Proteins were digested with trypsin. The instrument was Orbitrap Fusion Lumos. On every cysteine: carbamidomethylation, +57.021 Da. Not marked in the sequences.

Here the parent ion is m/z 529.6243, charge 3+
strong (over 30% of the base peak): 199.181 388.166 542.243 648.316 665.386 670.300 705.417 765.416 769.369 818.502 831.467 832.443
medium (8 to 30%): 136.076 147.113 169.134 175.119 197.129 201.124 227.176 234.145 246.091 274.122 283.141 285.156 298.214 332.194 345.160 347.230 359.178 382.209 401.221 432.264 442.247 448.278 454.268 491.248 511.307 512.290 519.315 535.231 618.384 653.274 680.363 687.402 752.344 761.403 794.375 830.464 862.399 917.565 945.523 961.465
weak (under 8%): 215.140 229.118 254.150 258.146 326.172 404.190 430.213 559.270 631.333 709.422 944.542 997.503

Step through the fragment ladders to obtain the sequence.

The precursor has m/z 529.6243 and charge 3+, which gives a neutral mass of 1585.851 Da.

y ladder (C-terminus first), start = water + proton (19.018):
y1 147.113: +128.095 = K
y2 234.145: +87.032 = S
y3 347.230: +113.085 = L/I
y4 448.278: +101.048 = T
y5 519.315: +71.037 = A
y6 618.384: +99.069 = V
y7 705.417: +87.033 = S
y8 818.502: +113.085 = L/I
y9 917.565: +99.063 = V
Subtract the last y ion from the whole peptide (MH+): 669.29 = an unresolved gap

b series | from N-terminus | start H+ (1.007):
b2 274.122: +273.115 = a gap, perhaps C(+57.02) + L/I, or S + W
b3 388.166: +114.044 = N
b5 542.243: +154.077 = a gap, perhaps G + P
b6 670.300: +128.057 = Q
b7 769.369: +99.069 = V

Combined: <gap 273.115>N<gap 154.077>QVLSVATLSK. These steps give only the mass of each gap. Mass does not tell L from I, so L stands for either.

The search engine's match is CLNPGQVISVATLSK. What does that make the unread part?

273.115: C(cam)L, 273.115 by calculation
154.077: PG, 154.074 by calculation
The whole peptide comes to 1585.850 Da, against 1585.851 measured.

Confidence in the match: near certain, 99%
Matched peaks: 147.11 y1 | 234.15 y2 | 347.23 y3 | 448.28 y4 | 519.32 y5 | 618.38 y6 | 705.42 y7 | 818.50 y8 | 917.57 y9 | 274.12 b2 | 388.17 b3 | 542.24 b5 | 670.30 b6 | 769.37 b7 | 687.40 y7-H2O | 653.27 b6-NH3 | 752.34 b7-NH3 | 258.15 int(SVA) | 283.14 int(PGQ) | 285.16 int(GQV) | 382.21 int(LNPG)